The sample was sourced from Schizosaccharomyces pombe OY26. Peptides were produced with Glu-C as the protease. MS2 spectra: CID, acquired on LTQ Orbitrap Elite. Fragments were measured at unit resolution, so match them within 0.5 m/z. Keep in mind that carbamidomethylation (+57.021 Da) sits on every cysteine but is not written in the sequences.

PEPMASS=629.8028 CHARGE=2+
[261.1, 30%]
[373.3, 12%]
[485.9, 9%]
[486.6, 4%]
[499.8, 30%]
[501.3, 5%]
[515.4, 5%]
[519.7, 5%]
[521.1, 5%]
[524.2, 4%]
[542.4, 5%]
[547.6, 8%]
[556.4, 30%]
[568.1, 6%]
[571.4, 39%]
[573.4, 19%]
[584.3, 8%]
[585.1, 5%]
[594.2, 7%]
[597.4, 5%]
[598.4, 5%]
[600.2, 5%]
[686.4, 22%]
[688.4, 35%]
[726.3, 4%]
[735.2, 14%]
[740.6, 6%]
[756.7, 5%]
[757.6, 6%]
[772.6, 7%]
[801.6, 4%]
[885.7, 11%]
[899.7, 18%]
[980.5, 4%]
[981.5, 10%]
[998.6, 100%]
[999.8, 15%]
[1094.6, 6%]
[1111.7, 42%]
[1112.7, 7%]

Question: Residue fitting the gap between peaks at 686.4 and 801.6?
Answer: The two peaks differ by 115.2; this matches aspartate (D), residue mass 115.0.

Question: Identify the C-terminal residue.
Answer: E, that is, glutamate.

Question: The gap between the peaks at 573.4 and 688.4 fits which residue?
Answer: Gap of 115.0 observed, consistent with residue mass 115.0 for aspartate (D).

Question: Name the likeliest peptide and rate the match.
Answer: LVNMDDPNVLE, confident, 99%

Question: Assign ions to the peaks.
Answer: y2 at 261.1, y5 at 571.4, b5 at 573.4, y6 at 686.4, b6 at 688.4, y7 at 801.6, b9-H2O at 980.5, b9-NH3 at 981.5, b9 at 998.6, b9 13C at 999.8, b10-NH3 at 1094.6, b10 at 1111.7, b10 13C at 1112.7

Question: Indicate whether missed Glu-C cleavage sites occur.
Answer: Zero missed sites.